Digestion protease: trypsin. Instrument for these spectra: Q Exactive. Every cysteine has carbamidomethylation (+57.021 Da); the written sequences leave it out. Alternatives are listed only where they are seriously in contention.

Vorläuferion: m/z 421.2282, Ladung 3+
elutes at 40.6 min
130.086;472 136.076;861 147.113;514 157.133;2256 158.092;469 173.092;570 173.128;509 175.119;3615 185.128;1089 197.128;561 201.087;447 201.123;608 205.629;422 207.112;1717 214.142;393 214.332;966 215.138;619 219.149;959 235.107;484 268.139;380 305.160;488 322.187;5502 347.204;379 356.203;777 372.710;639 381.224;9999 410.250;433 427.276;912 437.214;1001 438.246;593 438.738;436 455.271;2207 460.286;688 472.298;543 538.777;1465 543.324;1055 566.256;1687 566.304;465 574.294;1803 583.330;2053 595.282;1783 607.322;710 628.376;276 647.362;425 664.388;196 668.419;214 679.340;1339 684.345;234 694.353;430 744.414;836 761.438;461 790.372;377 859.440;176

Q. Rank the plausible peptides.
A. QRAVQIEDFR, probability 99%

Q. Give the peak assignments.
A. 158.092 y_1-NH3, 175.119 y_1, 268.139 b_2-NH3, 305.160 y_2-NH3, 322.187 y_2, 356.203 b_3, 427.276 a_4, 437.214 y_3, 438.246 b_4-NH3, 455.271 b_4, 566.256 y_4, 566.304 b_5-NH3, 583.330 b_5, 679.340 y_5, 790.372 y_6-NH3

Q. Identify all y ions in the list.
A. y1, y2, y3, y4 and y5.